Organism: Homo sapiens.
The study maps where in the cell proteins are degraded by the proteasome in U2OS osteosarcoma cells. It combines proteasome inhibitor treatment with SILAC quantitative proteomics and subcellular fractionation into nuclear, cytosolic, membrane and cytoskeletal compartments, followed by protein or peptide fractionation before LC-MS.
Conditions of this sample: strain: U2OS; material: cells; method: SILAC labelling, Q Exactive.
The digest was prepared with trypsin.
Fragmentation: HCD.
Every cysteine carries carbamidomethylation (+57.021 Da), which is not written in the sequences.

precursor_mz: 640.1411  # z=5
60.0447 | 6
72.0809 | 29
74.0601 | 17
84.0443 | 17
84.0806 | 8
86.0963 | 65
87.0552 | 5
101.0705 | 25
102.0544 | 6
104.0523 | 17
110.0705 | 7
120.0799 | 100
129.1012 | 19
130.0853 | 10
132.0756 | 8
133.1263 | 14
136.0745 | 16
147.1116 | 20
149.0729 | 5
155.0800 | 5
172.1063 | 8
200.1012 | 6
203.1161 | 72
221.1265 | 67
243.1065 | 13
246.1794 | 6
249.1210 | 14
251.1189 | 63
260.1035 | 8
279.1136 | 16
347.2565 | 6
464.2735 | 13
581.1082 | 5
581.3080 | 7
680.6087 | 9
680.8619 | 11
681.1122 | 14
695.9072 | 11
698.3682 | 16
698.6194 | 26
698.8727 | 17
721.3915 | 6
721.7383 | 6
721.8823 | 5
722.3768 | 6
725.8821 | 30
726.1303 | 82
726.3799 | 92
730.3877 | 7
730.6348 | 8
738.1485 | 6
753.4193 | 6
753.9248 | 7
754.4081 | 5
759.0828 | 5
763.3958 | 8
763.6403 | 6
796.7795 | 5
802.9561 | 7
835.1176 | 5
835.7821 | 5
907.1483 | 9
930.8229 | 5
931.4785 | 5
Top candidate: FMQASEDLLKEHYVDLKDRPFFAGLVK (confidence 90%)
Modified residues: none; Chemical formula: C148H226N36O41S; Precursor error: +8.3 ppm; Bonds covered: 12 of 26; Source protein: Nucleoside diphosphate kinase A (NME1, P15531); Position in protein: 40-66; Neutral mass: 3195.669 Da; Residues the ladder does not order: F1-M2, S5-E6, K10-Y13, L16-L25
Marked peaks:
* 147.1116 = y1
* 74.0601 = y1 2+
* 246.1794 = y2
* 695.9072 = y12 2+
* 464.2735 = y12 3+
* 753.4193 = y13 2+
* 802.9561 = y14 2+
* 721.3915 = y18 3+
* 759.0828 = y19 3+
* 796.7795 = y20 3+
* 835.1176 = y21 3+
* 907.1483 = y23 3+
* 930.8229 = y24 3+
* 279.1136 = b2
* 129.1012 = y1-H2O
* 130.0853 = y1-NH3
* 251.1189 = a2
* 60.0447 = immonium S
* 72.0809 = immonium V
* 84.0443 = immonium E-H2O
* 84.0806 = immonium K-NH3
* 86.0963 = immonium L/I
* 101.0705 = immonium Q
* 102.0544 = immonium E
* 104.0523 = immonium M
* 110.0705 = immonium H
* 120.0799 = immonium F
* 136.0745 = immonium Y
* 753.9248 = y13 2+ 13C